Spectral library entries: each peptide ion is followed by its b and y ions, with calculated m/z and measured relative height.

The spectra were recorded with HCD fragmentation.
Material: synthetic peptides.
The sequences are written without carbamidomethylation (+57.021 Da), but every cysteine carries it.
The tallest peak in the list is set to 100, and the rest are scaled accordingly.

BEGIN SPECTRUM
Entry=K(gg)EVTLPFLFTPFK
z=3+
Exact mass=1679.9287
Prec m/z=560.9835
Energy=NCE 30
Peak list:
	147.113 9.0 = y1
	294.181 4.0 = y2
	372.188 4.0 = b2
	391.234 46.0 = y3
	391.724 13.0 = b6++
	465.258 3.0 = b7++
	471.256 9.0 = b3
	492.282 26.0 = y4
	498.781 56.0 = y8++
	572.304 23.0 = b4
	639.350 47.0 = y5
	685.388 100.0 = b5
	752.434 61.0 = y6
	782.441 4.0 = b6
	899.503 39.0 = y7
	929.509 32.0 = b7
	996.555 31.0 = y8
	1042.593 5.0 = b8
END SPECTRUM

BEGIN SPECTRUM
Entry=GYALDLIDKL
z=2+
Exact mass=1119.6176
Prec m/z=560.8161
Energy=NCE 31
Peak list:
	132.102 5.0 = y1
	221.092 100.0 = b2
	260.197 37.0 = y2
	292.129 76.0 = b3
	375.224 47.0 = y3
	405.213 3.0 = b4
	488.308 22.0 = y4
	520.240 7.0 = b5
	601.392 24.0 = y5
	633.324 6.0 = b6
	716.419 61.0 = y6
	829.503 52.0 = y7
	900.540 78.0 = y8
END SPECTRUM

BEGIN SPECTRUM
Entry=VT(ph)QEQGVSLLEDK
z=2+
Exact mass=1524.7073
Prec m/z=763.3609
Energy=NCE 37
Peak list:
	147.113 28.0 = y1
	262.140 70.0 = y2
	281.090 4.0 = b2
	391.182 47.0 = y3
	504.266 62.0 = y4
	617.350 34.0 = y5
	704.383 100.0 = y6
	803.451 17.0 = y7
	860.472 97.0 = y8
	988.531 37.0 = y9
	1117.573 38.0 = y10
	1245.632 5.0 = y11
END SPECTRUM

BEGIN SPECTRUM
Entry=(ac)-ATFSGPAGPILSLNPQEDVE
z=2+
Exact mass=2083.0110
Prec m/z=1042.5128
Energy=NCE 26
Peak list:
	148.060 8.0 = y1
	215.103 18.0 = b2
	247.129 10.0 = y2
	362.171 50.0 = b3
	449.203 34.0 = b4
	491.198 10.0 = y4
	506.225 14.0 = b5
	603.277 11.0 = b6
	674.314 27.0 = b7
	716.310 100.0 = y6
	731.336 32.0 = b8
	830.353 29.0 = y7
	941.473 27.0 = b10
	1030.469 17.0 = y9
	1054.557 27.0 = b11
	1143.553 12.0 = y10
	1353.690 25.0 = y12
	1410.711 20.0 = y13
	1578.801 15.0 = y15
	1635.822 10.0 = y16
END SPECTRUM

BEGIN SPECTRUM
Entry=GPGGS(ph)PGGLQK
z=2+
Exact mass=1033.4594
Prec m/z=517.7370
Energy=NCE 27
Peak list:
	147.113 40.0 = y1
	155.081 31.0 = b2
	212.103 20.0 = b3
	269.124 10.0 = b4
	275.171 8.0 = y2
	388.255 9.0 = y3
	436.123 8.0 = b5
	445.277 12.0 = y4
	489.226 56.0 = y10++
	502.298 8.0 = y5
	599.351 100.0 = y6
	766.349 13.0 = y7
	823.371 15.0 = y8
	880.392 81.0 = y9
	888.361 11.0 = b10
END SPECTRUM

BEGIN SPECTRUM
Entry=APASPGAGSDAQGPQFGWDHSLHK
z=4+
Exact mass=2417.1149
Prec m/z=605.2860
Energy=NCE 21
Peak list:
	147.113 1.1 = y1
	169.097 3.3 = b2
	240.134 2.2 = b3
	327.166 21.1 = b4
	397.256 2.2 = y3
	424.219 31.1 = b5
	451.223 10.0 = y11+++
	470.230 14.4 = y12+++
	481.241 4.4 = b6
	490.241 2.2 = y8++
	512.916 8.9 = y13+++
	536.595 4.4 = y14+++
	552.278 10.0 = b7
	563.775 3.3 = y9++
	574.938 3.3 = y15+++
	603.948 2.2 = y16+++
	609.299 7.8 = b8
	622.955 3.3 = y17+++
	627.804 2.2 = y10++
	676.331 44.4 = y11++
	696.331 7.8 = b9
	697.993 7.8 = y20+++
	704.841 100.0 = y12++
	768.871 30.0 = y13++
	804.389 11.1 = y14++
	811.358 25.6 = b10
	861.903 8.9 = y15++
	882.395 16.7 = b11
	905.419 2.2 = y16++
	933.930 2.2 = y17++
	1010.454 3.3 = b12
	1067.475 3.3 = b13
END SPECTRUM